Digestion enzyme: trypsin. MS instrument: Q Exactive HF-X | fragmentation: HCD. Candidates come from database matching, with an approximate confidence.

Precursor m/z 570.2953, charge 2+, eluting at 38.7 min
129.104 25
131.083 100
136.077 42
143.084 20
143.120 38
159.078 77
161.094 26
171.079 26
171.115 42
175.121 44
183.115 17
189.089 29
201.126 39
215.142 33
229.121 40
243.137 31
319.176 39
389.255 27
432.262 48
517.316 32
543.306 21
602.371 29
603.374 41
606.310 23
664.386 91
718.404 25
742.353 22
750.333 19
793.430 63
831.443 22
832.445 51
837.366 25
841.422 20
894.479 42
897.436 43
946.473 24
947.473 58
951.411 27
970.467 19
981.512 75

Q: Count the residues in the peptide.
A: It has 10 residues.

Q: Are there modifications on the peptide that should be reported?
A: Negative.

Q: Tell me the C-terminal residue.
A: Arginine (R)

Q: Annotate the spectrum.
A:
- y1 +R, 175.121
- y3 +TL, 389.255
- y4 +Q, 517.316
- y5 +F, 664.386
- y6 +E, 793.430
- y7 +T, 894.479
- y8 +S, 981.512
- b2 +SA, 159.078
- a2, 131.083

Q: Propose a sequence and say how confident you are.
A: SASTEFQTLR
Certainty: 0.99